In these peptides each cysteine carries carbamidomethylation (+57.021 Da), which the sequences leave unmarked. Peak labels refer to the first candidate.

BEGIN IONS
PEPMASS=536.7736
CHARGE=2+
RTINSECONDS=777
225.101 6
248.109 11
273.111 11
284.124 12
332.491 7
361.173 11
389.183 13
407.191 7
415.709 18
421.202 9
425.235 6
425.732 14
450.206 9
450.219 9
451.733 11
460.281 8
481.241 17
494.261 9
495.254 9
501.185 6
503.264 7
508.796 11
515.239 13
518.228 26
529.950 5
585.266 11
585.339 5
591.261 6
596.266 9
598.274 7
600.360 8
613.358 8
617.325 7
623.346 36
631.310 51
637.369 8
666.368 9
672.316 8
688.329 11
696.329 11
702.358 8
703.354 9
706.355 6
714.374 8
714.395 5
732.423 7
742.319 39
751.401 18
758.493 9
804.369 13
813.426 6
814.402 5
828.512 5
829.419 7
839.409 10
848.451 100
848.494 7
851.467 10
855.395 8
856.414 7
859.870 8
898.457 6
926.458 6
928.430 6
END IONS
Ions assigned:
y7	848.451
PQYEI internal	631.310
b6	742.319
y5	623.346
PQYE internal	518.228
y6	751.401
PQY internal	389.183
b4	450.206
y4	460.281
b7	855.395
b2	225.101
Possible identities:
#1 SHPQYEIAK	99%
Mods: none
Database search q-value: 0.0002
Taxon: Flavobacterium johnsoniae
Measured neutral mass: 1071.533 Da
Order taken from the database: S1-H2, A8-K9

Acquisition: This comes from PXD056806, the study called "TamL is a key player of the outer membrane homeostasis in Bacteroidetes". This one is from Flavobacterium johnsoniae. Experimental condition: medium: CYE medium. Digestion of the proteins employed trypsin. The peptides were measured on timsTOF Pro.